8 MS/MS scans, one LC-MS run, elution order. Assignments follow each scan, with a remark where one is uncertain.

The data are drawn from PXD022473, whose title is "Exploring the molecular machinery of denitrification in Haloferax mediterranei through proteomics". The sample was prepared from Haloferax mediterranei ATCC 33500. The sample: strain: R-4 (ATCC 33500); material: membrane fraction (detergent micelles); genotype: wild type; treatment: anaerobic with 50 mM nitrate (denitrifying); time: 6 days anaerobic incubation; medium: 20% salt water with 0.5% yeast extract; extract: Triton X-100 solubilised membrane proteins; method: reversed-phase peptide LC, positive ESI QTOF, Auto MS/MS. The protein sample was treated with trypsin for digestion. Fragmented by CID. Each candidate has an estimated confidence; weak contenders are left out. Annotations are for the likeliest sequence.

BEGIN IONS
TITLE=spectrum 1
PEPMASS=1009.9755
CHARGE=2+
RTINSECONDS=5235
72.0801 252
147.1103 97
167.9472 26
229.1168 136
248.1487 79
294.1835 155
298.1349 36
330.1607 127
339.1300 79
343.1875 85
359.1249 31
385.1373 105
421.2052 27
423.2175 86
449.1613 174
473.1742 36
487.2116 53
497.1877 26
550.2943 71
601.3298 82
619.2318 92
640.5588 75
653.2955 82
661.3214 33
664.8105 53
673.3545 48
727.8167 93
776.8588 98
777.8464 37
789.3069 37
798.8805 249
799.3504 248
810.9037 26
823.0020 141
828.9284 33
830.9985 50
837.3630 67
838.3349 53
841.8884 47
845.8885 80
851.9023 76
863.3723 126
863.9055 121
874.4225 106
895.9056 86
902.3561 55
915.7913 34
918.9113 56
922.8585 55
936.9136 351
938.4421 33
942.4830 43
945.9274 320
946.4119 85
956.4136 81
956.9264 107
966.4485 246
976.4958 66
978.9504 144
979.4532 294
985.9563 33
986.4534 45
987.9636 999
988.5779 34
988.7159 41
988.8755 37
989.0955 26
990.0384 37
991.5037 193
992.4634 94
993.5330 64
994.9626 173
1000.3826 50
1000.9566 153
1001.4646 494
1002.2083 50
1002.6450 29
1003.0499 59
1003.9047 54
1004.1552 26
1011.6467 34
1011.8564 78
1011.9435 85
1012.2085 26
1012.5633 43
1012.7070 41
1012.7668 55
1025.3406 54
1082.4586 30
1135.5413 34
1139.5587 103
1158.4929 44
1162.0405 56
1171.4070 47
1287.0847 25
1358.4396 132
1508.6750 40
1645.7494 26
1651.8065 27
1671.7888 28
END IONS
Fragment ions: y1 +K 147.11, y2 +F 294.18, y3 +E 423.22, y6 +VND(ca) 789.31, y10 1158.49, y16 2+ 895.91, b2 +VE 229.12, b3 +T 330.16, b6 +PVF 673.35, b9-H2O 942.48, precursor-H2O 2+ 1000.96, precursor-NH3 2+ 1001.46, V immonium 72.08
Proposed sequence: VETPVFTSVGNVVNDEFK with a calcium ion in place of two protons (+37.947 Da); the site is not settled
Posterior probability: 40%

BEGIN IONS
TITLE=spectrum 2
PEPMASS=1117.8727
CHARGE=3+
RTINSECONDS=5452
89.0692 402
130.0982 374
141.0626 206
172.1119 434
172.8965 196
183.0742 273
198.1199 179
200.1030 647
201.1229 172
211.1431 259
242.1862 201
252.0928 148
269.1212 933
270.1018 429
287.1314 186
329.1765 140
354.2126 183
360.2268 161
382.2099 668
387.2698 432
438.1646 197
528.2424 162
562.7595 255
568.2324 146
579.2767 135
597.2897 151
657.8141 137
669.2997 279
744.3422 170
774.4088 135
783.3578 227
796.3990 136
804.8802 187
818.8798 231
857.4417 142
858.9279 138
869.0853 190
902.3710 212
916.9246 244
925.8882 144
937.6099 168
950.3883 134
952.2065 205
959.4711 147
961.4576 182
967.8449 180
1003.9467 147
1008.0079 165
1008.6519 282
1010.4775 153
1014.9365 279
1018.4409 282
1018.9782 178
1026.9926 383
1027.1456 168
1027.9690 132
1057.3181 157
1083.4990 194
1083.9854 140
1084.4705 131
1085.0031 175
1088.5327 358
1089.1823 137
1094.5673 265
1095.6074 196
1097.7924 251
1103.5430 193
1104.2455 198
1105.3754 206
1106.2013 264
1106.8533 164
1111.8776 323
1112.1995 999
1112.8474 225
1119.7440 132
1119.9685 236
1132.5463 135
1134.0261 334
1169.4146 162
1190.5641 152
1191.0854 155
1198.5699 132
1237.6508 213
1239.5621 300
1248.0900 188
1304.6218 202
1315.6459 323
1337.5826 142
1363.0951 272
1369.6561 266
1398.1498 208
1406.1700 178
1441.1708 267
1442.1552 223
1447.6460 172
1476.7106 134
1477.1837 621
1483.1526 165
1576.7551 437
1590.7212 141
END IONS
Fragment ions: y3 +LVR 387.27, y7 774.41, y10 +ENA 1088.53, y12 +QV 1315.65, y16 2+ 858.93, y20 2+ 1008.01, y22 2+ +VD(k) 1134.03, y23 2+ +I 1190.56, y24 2+ +D 1248.09, y25 2+ +L 1304.62, y28 2+ +SGE 1441.17, y29 2+ +A 1476.71, y31 2+ +SL 1576.76, b2 +AQ 200.10, b3 +S 287.13, b8 744.34, b9 +L 857.44, b13 1337.58, y24-NH3 2+ 1239.56, b2-NH3 183.07, b3-H2O 269.12, b4-H2O 382.21, b7-H2O 597.29, precursor-H2O 3+ 1111.88, precursor-NH3 3+ 1112.20
Proposed sequence: AQSLASGELDIVDGLGAQSSVQVENASNADLVR, carrying a potassium ion in place of a proton (+37.956 Da) at an undetermined site
Posterior probability: 40%

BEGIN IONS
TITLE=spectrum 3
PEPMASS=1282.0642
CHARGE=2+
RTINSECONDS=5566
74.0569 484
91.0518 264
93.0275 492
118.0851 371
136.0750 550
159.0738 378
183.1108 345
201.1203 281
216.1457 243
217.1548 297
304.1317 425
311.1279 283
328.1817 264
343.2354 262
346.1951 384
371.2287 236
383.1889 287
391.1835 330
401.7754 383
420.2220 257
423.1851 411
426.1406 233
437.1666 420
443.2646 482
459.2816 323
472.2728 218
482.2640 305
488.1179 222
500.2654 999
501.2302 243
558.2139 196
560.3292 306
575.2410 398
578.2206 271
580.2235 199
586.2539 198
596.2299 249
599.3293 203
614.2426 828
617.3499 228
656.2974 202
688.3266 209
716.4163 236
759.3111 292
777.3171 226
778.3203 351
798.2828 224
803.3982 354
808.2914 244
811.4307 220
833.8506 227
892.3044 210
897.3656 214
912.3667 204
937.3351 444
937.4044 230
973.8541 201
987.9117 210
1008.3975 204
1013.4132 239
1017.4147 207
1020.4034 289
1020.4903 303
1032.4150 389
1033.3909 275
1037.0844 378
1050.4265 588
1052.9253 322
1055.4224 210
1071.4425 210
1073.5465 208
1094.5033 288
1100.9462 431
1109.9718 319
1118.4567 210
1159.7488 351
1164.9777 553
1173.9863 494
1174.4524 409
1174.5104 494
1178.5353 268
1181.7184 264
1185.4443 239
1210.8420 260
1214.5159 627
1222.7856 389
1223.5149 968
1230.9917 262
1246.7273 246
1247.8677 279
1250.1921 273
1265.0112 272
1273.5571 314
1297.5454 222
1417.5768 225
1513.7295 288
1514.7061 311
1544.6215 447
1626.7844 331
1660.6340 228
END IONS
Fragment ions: y1 +V 118.09, y2 +V 217.15, y3 +E 346.20, y4 +I 459.28, y5 +T 560.33, y6 +G 617.35, y7 +V 716.42, y14 1513.73, y15 +I 1626.78, b2 +GT 159.07, b5 +YEY 614.24, b6 +Y 777.32, b7 +C(cam) 937.34, b8 +I 1050.43, b12 1544.62, b18 2+ 1052.93, b20 2+ +IE 1173.99, b21 2+ +V 1223.51, y3-H2O 328.18, y6-H2O 599.33, b3-H2O 304.13, b5-H2O 596.23, b6-H2O 759.31, b8-H2O 1032.42, b19-NH3 2+ 1100.95, b20-H2O 2+ 1164.98, b21-H2O 2+ 1214.52, a5 586.25, precursor-NH3 2+ 1273.56, internal-VGTI 371.23, Y immonium 136.08
Proposed sequence: GTYEYYC(cam)IPHEMN(deam)GMVGTIEVV
Posterior probability: 90%
Error: +0.8 ppm
Matched intensity: 38%
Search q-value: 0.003
Source protein: Copper-binding plastocyanin like protein (pcy, I3R9L7)

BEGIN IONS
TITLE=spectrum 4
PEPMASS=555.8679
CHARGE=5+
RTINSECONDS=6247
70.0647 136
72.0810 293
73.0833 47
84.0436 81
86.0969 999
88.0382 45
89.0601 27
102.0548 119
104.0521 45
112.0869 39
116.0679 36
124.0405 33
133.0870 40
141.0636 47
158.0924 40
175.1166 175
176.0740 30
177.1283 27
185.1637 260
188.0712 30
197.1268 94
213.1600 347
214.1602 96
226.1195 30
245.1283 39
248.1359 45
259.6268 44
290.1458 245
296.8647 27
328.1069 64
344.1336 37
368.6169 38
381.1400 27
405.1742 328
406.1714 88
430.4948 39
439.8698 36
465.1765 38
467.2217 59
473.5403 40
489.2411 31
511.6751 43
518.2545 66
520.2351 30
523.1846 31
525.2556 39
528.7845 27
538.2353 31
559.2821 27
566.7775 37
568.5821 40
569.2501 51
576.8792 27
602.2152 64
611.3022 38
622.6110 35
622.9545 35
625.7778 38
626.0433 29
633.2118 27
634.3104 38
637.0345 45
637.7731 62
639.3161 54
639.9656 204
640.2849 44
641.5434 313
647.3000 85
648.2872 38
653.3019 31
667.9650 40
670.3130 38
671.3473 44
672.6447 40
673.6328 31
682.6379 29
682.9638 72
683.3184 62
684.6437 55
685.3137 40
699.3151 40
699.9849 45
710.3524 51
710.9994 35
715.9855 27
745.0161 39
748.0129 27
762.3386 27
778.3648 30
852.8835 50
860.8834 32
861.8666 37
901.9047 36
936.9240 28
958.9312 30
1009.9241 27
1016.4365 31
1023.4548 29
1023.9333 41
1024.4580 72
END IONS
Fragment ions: y1 +R 175.12, y2 +D 290.15, y3 +D 405.17, y4 +L 518.25, y5 +E 647.30, y11 2+ 699.32, y15 3+ 622.61, y17 3+ +GE 684.64, b2 +IV 213.16, b6 611.30, y1-NH3 158.09, a2 185.16, internal-VP 197.13, P immonium 70.06, V immonium 72.08, E-H2O immonium 84.04, L/I immonium 86.10, D immonium 88.04, E immonium 102.05, R-NH3 immonium 112.09, V immonium isotope 73.08
Proposed sequence: IVPDDALGEPLEEIRTEVNELDDR with a calcium ion in place of two protons (+37.947 Da); the site is not settled
Posterior probability: 40%

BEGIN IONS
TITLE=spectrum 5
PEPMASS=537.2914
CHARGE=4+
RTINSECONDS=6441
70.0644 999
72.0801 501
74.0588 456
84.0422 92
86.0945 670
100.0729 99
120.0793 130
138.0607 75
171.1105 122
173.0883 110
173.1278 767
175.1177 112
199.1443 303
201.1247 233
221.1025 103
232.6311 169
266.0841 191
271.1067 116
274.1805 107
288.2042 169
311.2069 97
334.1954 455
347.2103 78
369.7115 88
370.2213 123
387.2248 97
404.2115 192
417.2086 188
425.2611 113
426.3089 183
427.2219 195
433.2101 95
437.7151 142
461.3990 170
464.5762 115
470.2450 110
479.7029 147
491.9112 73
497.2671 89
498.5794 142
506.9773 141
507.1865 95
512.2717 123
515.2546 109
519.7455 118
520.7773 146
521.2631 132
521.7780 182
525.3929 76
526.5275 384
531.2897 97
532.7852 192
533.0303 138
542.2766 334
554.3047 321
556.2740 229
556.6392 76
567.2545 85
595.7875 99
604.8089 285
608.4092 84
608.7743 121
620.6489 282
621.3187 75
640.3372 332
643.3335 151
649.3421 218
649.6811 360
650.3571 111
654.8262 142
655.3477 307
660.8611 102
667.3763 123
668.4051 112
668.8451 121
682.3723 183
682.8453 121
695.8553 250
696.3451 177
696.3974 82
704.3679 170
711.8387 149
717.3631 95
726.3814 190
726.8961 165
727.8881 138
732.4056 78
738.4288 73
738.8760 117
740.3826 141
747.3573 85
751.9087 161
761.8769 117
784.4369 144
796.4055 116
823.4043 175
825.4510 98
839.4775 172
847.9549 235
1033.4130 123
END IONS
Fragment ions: none made
Proposed sequence: no peptide assigned

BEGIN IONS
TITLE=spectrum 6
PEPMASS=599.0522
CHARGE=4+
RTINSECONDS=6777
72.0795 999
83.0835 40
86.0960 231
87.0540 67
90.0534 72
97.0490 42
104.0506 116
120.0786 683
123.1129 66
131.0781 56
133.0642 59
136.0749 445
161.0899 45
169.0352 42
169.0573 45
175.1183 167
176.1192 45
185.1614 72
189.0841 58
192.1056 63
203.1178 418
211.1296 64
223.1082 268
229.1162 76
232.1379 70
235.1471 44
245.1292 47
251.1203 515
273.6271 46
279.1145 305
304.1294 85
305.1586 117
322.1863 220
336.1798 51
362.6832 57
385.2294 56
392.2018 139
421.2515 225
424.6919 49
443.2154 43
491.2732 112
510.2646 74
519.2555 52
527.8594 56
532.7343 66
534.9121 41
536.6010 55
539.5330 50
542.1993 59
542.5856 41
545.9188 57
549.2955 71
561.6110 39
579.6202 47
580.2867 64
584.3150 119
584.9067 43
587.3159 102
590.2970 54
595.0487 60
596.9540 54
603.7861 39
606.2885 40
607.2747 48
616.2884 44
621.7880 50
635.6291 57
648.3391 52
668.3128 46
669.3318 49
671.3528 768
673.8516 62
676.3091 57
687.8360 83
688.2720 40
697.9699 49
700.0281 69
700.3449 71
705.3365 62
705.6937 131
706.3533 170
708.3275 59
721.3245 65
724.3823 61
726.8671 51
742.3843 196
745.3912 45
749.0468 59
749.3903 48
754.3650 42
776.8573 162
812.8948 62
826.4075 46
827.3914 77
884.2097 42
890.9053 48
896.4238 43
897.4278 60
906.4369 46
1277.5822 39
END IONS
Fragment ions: y1 +R 175.12, y2 +F 322.19, y3 +V 421.25, y3 2+ 211.13, y4 +Y 584.32, y5 +S 671.35, y5 2+ 336.18, y6 +A 742.38, y18 3+ 705.69, y19 3+ +M 749.39, b2 +FM 279.11, b3 +L 392.20, b4 +V 491.27, b5 +D 606.29, b6 +D 721.32, b13 2+ 776.86, b14 2+ +V 826.41, y2-NH3 305.16, y6-H2O 724.38, b16-H2O 2+ 896.42, a2 251.12, internal-LD 229.12, internal-ML 245.13, internal-LVDD 443.22, V immonium 72.08, L/I immonium 86.10, N immonium 87.05, M immonium 104.05, F immonium 120.08, Y immonium 136.07
Proposed sequence: FMLVDDKLPELDNVASYVFR, carrying a sodium ion in place of a proton (+21.982 Da) at an undetermined site
Posterior probability: 90%
Source protein: ABC transporter (HFX_1477, I3R4M5)

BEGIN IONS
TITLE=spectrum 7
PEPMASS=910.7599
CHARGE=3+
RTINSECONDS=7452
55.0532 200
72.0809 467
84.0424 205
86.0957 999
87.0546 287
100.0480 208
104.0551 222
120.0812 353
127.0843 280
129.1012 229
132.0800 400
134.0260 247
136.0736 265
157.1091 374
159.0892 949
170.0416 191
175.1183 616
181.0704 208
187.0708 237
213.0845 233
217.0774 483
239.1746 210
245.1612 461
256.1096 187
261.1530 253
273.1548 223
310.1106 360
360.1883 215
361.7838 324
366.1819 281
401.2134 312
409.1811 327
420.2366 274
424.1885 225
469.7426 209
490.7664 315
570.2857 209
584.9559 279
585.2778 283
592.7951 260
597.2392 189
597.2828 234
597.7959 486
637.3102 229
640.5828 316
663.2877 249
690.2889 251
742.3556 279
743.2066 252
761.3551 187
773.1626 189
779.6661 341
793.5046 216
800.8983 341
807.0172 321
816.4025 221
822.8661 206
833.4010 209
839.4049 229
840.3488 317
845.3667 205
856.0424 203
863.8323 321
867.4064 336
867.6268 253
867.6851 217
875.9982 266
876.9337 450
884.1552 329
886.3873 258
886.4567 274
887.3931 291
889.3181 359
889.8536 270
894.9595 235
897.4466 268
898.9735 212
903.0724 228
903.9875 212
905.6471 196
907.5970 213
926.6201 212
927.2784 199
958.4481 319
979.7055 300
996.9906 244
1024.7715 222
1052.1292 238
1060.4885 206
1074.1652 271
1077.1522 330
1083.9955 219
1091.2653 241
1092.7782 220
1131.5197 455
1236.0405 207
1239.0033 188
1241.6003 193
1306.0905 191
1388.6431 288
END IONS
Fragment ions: none made
Proposed sequence: no peptide assigned

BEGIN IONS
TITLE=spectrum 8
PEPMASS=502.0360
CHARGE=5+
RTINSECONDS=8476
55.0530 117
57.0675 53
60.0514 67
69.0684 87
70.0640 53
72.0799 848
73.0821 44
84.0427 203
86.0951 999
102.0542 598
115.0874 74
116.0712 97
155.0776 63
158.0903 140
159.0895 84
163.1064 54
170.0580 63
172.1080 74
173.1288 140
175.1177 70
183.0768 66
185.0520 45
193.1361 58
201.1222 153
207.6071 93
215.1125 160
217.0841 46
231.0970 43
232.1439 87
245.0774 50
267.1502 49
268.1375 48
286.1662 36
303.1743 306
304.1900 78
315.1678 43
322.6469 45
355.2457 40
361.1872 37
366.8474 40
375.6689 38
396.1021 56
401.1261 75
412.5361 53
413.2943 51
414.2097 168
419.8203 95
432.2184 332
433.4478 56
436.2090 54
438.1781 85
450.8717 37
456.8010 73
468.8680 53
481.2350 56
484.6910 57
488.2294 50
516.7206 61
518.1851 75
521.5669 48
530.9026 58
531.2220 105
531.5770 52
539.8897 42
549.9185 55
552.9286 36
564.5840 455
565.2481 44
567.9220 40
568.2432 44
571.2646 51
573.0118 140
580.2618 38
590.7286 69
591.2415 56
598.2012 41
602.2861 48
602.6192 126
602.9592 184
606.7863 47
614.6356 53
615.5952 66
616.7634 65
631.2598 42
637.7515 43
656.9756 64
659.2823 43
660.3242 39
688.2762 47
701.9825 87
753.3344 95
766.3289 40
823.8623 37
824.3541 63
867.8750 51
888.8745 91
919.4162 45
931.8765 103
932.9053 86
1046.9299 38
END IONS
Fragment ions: y1 +R 175.12, y3 +AG 303.17, y4 +E 432.22, y6 +EV 660.32, y14 3+ 530.90, y15 3+ +T 564.58, y16 3+ +L 602.29, b2 +IS 201.12, b5 +WDE 631.26, y1-NH3 158.09, y2-NH3 215.11, y4-H2O 414.21, y4-H2O 2+ 207.61, a2 173.13, internal-TE 231.10, internal-SWDE 518.19, V immonium 72.08, E-H2O immonium 84.04, L/I immonium 86.10, E immonium 102.05, W immonium 159.09, V immonium isotope 73.08
Proposed sequence: ISWDEALTEIAEHVVDEVEAGR plus a calcium ion in place of two protons (+37.947 Da), site not determined
Posterior probability: 40%